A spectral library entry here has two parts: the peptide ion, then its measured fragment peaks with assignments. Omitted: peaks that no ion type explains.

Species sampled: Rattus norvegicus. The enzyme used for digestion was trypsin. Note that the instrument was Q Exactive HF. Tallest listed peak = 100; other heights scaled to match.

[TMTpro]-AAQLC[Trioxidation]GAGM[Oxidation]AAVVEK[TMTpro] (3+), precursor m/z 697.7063
205.064 15 int(GM[Oxidation])
276.101 10 int(AGM[Oxidation])
305.215 17 intact tag
348.257 6 a1
376.252 34 b1
447.289 26 b2
451.320 62 y1
562.352 8 y2-H2O
575.347 60 b3
580.362 64 y2
679.432 73 y3
688.432 70 b4
778.500 38 y4
839.425 20 b5
849.537 15 y5
896.446 100 b6
967.483 60 b7
1024.505 83 b8
Probability correct: 90%

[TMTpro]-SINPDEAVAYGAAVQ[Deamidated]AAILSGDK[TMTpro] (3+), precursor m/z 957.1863
136.076 7 imm(Y)
213.087 3 int(PD)
292.129 6 int(AYG)
300.156 4 int(EAV)
305.214 4 intact tag
342.130 7 int(PDE)
363.166 5 int(AYGA)
371.192 3 int(EAVA)
451.320 21 y1
505.330 4 b2
566.347 10 y2
619.374 28 b3
623.368 42 y3
710.401 45 y4
823.484 36 y5
831.453 12 b5
936.568 16 y6
960.496 45 b6
1007.606 11 y7
1013.518 6 b7-H2O
1031.533 95 b7
1078.643 8 y8
1112.590 5 b8-H2O
1130.601 88 b8
1183.626 6 b9-H2O
1201.638 100 b9
1207.685 8 y9
1306.755 4 y10
1364.702 33 b10
1421.722 42 b11
1492.760 35 b12
1563.797 24 b13
Probability correct: 99%